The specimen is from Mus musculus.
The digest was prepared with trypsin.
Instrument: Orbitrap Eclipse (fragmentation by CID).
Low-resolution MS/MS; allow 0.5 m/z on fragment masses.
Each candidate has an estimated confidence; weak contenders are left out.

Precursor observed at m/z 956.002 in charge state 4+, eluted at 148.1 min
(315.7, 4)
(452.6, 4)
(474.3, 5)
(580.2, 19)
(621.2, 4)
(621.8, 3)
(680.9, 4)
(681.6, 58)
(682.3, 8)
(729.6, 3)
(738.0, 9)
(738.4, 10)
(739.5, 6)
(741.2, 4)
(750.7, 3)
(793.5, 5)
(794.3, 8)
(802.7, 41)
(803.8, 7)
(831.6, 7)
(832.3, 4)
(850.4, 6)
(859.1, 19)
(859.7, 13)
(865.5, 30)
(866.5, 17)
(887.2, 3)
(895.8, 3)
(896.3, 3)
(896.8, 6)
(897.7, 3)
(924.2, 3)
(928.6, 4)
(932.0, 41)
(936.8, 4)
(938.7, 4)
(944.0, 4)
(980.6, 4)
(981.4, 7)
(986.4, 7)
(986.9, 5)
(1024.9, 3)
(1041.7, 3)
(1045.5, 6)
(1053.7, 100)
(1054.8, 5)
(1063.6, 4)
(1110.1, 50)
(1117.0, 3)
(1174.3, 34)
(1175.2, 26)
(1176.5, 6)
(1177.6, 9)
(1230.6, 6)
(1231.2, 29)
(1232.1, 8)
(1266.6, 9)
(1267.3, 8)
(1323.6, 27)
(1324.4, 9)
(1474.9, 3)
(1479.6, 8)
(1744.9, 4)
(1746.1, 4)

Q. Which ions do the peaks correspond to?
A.
474.3: y4
315.7: y5++
831.6: y14++
895.8: y15++
932.0: y16++
1174.3: y20++
1230.6: y21++
1266.6: y22++
1323.6: y23++
986.4: y26+++
580.2: b2
865.5: b5
1063.6: b7
1176.5: b8
681.6: b10++
1474.9: b11
738.0: b11++
802.7: b12++
859.1: b13++
1045.5: b7-H2O
866.5: b5 isotope

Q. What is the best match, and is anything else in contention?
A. (tmtpro)-FQLGDPTLNALEIWGAEYQESNALLLRPSDR
P(correct): 0.99

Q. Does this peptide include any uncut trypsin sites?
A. Zero.

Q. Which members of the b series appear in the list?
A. b2, b5, b7, b8, b10, b11, b12 and b13.

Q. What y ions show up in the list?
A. y4, y5, y14, y15, y16, y20, y21, y22, y23 and y26.

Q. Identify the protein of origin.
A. Phosphoribosylformylglycinamidine synthase (Pfas, Q5SUR0), residues 542 to 572.